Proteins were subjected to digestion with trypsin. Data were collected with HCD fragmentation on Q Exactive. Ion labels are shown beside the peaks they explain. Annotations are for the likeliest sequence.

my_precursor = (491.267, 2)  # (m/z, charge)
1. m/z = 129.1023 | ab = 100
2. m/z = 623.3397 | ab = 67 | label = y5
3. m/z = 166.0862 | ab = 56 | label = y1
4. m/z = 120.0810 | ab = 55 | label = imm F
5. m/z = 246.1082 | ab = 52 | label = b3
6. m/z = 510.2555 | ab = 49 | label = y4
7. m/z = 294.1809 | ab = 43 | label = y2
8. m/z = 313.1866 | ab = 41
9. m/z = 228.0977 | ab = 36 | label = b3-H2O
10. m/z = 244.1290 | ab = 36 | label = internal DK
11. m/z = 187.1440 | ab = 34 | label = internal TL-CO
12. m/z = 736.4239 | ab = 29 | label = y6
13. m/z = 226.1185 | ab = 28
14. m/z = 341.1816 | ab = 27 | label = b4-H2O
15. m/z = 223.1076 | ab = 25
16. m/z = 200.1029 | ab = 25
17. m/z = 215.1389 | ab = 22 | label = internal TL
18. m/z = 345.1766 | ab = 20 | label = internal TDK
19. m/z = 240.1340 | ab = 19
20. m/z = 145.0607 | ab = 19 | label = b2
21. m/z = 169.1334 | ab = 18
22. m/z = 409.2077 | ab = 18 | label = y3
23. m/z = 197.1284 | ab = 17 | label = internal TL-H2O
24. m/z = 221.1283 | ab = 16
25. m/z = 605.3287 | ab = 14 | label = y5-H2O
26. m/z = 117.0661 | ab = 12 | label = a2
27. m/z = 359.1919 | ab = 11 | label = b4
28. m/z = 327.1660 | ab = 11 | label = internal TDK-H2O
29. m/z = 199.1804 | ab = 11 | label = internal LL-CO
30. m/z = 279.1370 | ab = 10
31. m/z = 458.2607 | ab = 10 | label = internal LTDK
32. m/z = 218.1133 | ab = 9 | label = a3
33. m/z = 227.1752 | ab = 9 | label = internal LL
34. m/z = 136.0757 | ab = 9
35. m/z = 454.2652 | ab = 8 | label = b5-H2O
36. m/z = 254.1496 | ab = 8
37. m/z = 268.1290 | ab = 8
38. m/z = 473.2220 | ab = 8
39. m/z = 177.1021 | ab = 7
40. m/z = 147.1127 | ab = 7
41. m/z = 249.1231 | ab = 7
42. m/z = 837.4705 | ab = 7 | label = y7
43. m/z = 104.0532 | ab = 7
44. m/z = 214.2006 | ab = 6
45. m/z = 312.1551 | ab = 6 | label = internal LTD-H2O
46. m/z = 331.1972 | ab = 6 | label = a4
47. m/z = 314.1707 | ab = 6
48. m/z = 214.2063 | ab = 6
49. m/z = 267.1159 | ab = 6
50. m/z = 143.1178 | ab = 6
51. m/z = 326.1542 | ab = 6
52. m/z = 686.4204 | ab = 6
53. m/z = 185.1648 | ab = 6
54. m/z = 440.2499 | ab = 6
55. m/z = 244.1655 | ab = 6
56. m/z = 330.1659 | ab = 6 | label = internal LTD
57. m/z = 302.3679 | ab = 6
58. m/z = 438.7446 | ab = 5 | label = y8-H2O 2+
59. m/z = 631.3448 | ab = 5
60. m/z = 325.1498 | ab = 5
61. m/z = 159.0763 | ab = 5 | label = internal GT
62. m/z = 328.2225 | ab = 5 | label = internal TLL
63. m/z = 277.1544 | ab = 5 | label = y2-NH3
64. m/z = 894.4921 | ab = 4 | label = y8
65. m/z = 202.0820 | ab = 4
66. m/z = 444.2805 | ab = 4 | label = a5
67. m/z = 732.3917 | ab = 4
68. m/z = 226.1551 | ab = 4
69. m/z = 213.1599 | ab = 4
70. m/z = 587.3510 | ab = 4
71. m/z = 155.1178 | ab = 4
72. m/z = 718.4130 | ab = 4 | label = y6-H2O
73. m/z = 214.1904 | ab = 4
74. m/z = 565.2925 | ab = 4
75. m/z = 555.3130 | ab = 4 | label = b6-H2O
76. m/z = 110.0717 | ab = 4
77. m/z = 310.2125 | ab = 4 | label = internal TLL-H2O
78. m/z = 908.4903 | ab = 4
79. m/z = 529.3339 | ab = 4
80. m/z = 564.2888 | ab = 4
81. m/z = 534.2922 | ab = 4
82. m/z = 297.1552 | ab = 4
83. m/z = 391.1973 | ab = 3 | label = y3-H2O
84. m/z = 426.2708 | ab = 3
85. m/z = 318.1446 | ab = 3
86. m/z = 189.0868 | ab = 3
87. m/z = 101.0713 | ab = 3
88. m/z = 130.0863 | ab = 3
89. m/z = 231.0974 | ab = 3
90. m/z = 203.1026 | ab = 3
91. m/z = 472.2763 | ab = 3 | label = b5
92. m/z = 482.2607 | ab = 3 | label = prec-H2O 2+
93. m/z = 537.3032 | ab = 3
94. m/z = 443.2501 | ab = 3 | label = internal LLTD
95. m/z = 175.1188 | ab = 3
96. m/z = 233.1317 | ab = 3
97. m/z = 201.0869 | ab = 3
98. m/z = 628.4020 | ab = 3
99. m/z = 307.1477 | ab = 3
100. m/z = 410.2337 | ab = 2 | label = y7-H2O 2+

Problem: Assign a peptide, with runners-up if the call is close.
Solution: SGTLLTDKF [0.99]

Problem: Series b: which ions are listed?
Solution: b2, b3, b4 and b5.

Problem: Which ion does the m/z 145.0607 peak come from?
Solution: The m/z 145.0607 peak is b2, meaning the first 2 residues (SG), charge 1+.